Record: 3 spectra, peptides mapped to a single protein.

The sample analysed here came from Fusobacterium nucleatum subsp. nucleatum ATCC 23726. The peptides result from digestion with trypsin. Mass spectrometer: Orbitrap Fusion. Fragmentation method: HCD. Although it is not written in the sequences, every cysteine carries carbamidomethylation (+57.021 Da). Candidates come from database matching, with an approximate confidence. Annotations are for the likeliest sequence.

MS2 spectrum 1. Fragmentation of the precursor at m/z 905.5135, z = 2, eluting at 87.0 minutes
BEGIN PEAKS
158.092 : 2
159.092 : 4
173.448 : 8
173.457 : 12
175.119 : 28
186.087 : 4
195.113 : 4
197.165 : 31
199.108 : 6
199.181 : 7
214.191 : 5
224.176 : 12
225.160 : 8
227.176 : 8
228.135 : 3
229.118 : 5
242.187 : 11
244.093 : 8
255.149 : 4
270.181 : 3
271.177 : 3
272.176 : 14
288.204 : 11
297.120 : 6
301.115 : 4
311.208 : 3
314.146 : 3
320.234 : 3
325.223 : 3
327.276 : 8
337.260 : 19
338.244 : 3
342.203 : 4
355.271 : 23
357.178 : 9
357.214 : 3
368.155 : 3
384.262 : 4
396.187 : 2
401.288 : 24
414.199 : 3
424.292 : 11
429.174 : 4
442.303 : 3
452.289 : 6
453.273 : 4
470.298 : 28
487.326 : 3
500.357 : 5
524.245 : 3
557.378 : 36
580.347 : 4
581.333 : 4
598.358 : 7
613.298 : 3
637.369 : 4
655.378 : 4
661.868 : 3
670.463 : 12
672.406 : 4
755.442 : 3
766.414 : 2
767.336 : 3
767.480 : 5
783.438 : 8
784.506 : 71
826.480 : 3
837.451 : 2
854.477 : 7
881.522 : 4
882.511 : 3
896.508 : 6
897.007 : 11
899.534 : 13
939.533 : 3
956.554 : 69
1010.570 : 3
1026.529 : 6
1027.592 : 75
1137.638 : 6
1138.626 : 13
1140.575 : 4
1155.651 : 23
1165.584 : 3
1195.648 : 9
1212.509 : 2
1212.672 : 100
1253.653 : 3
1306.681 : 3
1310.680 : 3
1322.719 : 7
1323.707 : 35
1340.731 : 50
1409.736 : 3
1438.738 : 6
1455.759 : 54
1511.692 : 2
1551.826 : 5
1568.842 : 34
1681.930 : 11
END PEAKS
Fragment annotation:
  175.119 y1 +R
  288.204 y2 +L
  401.288 y3 +L
  500.357 y4 +V
  557.378 y5 +G
  670.463 y6 +I
  784.506 y7 +N
  899.534 y8 +D
  956.554 y9 +G
  1027.592 y10 +A
  1155.651 y11 +Q
  1212.672 y12 +G
  1340.731 y13 +Q
  1455.759 y14 +D
  1568.842 y15 +L
  1681.930 y16 +L
  242.187 b2 +KL
  355.271 b3 +L
  470.298 b4 +D
  598.358 b5 +Q
  655.378 b6 +G
  783.438 b7 +Q
  854.477 b8 +A
  1026.529 b10 +GD
  1140.575 b11 +N
  1253.653 b12 +I
  1310.680 b13 +G
  1409.736 b14 +V
  158.092 y1-NH3
  271.177 y2-NH3
  384.262 y3-NH3
  767.480 y7-NH3
  881.522 y8-H2O
  882.511 y8-NH3
  939.533 y9-NH3
  1010.570 y10-NH3
  1137.638 y11-H2O
  1138.626 y11-NH3
  1195.648 y12-NH3
  1322.719 y13-H2O
  1323.707 y13-NH3
  661.868 y13-H2O++
  1438.738 y14-NH3
  1551.826 y15-NH3
  224.176 b2-H2O
  225.160 b2-NH3
  337.260 b3-H2O
  338.244 b3-NH3
  452.289 b4-H2O
  453.273 b4-NH3
  580.347 b5-H2O
  581.333 b5-NH3
  637.369 b6-H2O
  766.414 b7-NH3
  837.451 b8-NH3
  214.191 a2
  327.276 a3
  442.303 a4
  755.442 a7
  826.480 a8
  896.508 precursor-H2O++
  897.007 precursor-NH3++
  186.087 QG internal
  199.181 LL-CO internal
  227.176 LL internal
  228.135 NI internal
  229.118 LD internal
  244.093 DQ internal
  270.181 IGV internal
  301.115 DQG internal
  314.146 QGQ internal
  342.203 LLD internal
  357.178 LDQ internal
  414.199 LDQG internal
  429.174 DQGQ internal
ID: KLLDQGQAGDNIGVLLR
Confidence: 99%

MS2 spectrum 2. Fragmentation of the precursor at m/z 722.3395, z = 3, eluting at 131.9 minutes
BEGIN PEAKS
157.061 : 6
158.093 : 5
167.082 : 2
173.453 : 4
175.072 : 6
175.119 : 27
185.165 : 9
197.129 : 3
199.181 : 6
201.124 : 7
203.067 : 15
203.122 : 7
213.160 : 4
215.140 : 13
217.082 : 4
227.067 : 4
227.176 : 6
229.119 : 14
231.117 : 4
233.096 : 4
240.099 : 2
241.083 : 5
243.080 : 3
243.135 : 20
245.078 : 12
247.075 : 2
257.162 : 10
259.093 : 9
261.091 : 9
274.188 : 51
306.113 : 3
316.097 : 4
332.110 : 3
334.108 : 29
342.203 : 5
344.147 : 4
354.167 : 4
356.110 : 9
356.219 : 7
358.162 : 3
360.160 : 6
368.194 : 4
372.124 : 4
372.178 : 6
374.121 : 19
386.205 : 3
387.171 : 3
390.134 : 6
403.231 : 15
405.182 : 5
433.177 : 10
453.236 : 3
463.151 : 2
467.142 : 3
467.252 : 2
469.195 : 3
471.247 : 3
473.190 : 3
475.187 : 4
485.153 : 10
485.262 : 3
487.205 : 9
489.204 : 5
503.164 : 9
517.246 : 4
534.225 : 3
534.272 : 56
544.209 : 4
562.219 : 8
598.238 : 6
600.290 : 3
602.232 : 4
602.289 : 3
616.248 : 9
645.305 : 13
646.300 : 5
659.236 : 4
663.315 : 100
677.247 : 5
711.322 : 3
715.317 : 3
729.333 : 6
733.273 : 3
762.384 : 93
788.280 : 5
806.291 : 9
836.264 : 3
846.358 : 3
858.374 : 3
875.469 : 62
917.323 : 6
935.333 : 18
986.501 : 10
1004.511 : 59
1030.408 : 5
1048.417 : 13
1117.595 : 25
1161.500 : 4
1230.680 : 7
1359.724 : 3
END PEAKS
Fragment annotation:
  175.119 y1 +R
  274.188 y2 +V
  403.231 y3 +E
  534.272 y4 +M
  663.315 y5 +E
  762.384 y6 +V
  875.469 y7 +L
  1004.511 y8 +E
  1117.595 y9 +L
  1230.680 y10 +L
  1359.724 y11 +E
  203.067 b2 +SD
  334.108 b3 +M
  433.177 b4 +V
  562.219 b5 +E
  677.247 b6 +D
  806.291 b7 +E
  935.333 b8 +E
  1048.417 b9 +L
  1161.500 b10 +L
  158.093 y1-NH3
  257.162 y2-NH3
  386.205 y3-NH3
  517.246 y4-NH3
  645.305 y5-H2O
  986.501 y8-H2O
  316.097 b3-H2O
  544.209 b5-H2O
  659.236 b6-H2O
  788.280 b7-H2O
  917.323 b8-H2O
  1030.408 b9-H2O
  175.072 a2
  306.113 a3
  405.182 a4
  534.225 a5
  185.165 LV-CO internal
  199.181 LL-CO internal
  201.124 VE-CO internal
  203.122 MV-CO internal
  213.160 LV internal
  215.140 EL-CO internal
  217.082 ED-CO internal
  227.067 ED-H2O internal
  227.176 LL internal
  229.119 VE internal
  231.117 MV internal
  233.096 EM-CO internal
  241.083 EE-H2O internal
  243.080 EM-H2O internal
  243.135 EL internal
  245.078 ED internal
  247.075 DM internal
  259.093 EE internal
  261.091 EM internal
  342.203 ELV internal
  344.147 VED internal
  354.167 EEL-H2O internal
  356.110 EDE-H2O internal
  356.219 ELL internal
  360.160 MVE internal
  372.124 EME-H2O internal
  372.178 EEL internal
  374.121 EDE internal
  390.134 EME internal
  471.247 ELVE internal
  473.190 VEDE internal
  475.187 DMVE internal
  485.262 EELL internal
  487.205 DEEL internal
  489.204 VEME internal
  503.164 EDEE internal
ID: SDMVEDEELLELVEMEVR
Confidence: 99%

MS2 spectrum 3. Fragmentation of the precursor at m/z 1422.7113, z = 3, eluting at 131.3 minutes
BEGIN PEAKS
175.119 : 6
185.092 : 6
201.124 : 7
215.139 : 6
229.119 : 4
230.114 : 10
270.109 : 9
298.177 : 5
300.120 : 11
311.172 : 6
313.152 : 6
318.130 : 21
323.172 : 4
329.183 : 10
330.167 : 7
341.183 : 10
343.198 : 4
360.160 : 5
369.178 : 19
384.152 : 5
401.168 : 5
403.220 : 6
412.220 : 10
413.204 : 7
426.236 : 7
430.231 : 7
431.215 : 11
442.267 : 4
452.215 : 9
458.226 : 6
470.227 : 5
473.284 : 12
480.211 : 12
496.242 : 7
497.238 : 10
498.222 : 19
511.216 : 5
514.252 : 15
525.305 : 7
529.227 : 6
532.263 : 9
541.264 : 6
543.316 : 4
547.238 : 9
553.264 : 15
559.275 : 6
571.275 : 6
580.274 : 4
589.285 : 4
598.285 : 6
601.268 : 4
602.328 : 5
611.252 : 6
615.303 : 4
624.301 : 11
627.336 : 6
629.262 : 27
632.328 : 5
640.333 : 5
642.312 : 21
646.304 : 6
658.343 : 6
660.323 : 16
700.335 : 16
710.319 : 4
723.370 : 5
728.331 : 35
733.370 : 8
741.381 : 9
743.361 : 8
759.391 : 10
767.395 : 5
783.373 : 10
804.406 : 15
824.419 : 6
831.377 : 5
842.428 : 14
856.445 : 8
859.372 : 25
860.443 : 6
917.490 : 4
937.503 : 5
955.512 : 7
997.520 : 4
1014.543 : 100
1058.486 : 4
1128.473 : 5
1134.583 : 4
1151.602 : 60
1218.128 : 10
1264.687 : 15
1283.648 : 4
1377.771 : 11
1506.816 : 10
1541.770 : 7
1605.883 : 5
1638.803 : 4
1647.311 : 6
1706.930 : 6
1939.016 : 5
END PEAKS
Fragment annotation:
  175.119 y1 +R
  473.284 y4 +QGL
  602.328 y5 +E
  733.370 y6 +M
  804.406 y7 +A
  917.490 y8 +I
  1014.543 y9 +P
  1151.602 y10 +H
  1264.687 y11 +I
  1377.771 y12 +L
  1506.816 y13 +E
  1605.883 y14 +V
  1706.930 y15 +T
  1939.016 y17 +TM
  1218.128 y22++
  1283.648 y23++ +M
  1647.311 y30++
  318.130 b3 +TTD
  431.215 b4 +I
  532.263 b5 +T
  589.285 b6 +G
  660.323 b7 +A
  759.391 b8 +V
  860.443 b9 +T
  997.520 y9-NH3
  1134.583 y10-NH3
  1638.803 y30-NH3++
  185.092 b2-H2O
  300.120 b3-H2O
  413.204 b4-H2O
  514.252 b5-H2O
  571.275 b6-H2O
  642.312 b7-H2O
  741.381 b8-H2O
  842.428 b9-H2O
  955.512 b10-H2O
  403.220 a4
  632.328 a7
  201.124 VT internal
  215.139 IT internal
  229.119 DI internal
  230.114 TGA internal
  270.109 PDG internal
  311.172 NIT-H2O internal
  329.183 NIT internal
  330.167 TDI internal
  343.198 ITGA internal
  360.160 VEM internal
  369.178 PDGV internal
  384.152 PGDN internal
  401.168 DGVE internal
  497.238 PGDNI internal
  498.222 PDGVE internal
  598.285 PGDNIT internal
  629.262 PDGVEM internal
ID: TTDITGAVTLPDGVEMVMPGDNITMTVELIHPIAMEQGLR
Confidence: 99%

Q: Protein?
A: Elongation factor Tu (tuf, Q8R603).

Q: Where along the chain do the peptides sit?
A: SDMVEDEELLELVEMEVR (138-155), KLLDQGQAGDNIGVLLR (264-280), TTDITGAVTLPDGVEMVMPGDNITMTVELIHPIAMEQGLR (335-374).

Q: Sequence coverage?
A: 19% coverage, from 75 of 394 residues.